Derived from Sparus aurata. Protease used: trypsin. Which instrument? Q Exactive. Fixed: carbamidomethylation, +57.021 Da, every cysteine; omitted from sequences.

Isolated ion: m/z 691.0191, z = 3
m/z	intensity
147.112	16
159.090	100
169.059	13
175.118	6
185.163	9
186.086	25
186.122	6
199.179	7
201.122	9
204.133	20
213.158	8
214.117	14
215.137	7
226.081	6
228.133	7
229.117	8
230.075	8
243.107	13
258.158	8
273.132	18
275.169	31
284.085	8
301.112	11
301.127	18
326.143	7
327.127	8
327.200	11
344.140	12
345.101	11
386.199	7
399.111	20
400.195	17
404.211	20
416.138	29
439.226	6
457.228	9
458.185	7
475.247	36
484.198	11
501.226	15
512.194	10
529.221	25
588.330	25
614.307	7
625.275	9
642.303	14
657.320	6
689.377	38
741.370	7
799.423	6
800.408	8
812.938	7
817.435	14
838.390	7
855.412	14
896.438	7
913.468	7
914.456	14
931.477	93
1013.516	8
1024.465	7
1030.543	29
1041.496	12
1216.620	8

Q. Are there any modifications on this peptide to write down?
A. None to report.

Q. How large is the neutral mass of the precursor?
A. 2070.035 Da = 3 × (m/z − 1.00728).

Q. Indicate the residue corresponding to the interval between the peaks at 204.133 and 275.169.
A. They sit 71.036 apart, and that matches alanine (A) (residue mass 71.037).

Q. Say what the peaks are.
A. 147.112 y1, 204.133 y2, 275.169 y3, 404.211 y4, 475.247 y5, 588.330 y6, 689.377 y7, 817.435 y8, 931.477 y9, 1030.543 y10, 1216.620 y11, 186.086 b2, 301.112 b3, 416.138 b4, 529.221 b5, 642.303 b6, 741.370 b7, 855.412 b8, 1041.496 b9, 186.122 y2-H2O, 386.199 y4-H2O, 799.423 y8-H2O, 800.408 y8-NH3, 913.468 y9-H2O, 914.456 y9-NH3, 1013.516 y10-NH3, 657.320 y12-NH3^2, 169.059 b2-NH3, 284.085 b3-NH3, 399.111 b4-NH3, 512.194 b5-NH3, 625.275 b6-NH3, 838.390 b8-NH3, 1024.465 b9-NH3, 501.226 a5, 614.307 a6, 185.163 int IV-CO, 201.122 int DI-CO, 213.158 int IV, 214.117 int VN, 215.137 int TL, 229.117 int DI, 230.075 int ND, 243.107 int NQ, 273.132 int NW-CO, 301.127 int NW, 327.200 int IVN, 344.140 int DDI, 345.101 int NDD, 400.195 int VNW, 457.228 int DDII, 458.185 int NDDI, 159.090 W immonium

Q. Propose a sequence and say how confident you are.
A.
* ANDDIIVNWVNQTLAEAGK 0.99

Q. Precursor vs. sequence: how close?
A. Theoretical m/z = 691.0200, thus error = -1.3 ppm.

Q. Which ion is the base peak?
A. m/z 159.090 is due to W immonium, that is, the immonium ion of tryptophan.

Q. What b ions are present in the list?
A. b2, b3, b4, b5, b6, b7, b8 and b9.

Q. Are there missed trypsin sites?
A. The peptide contains none.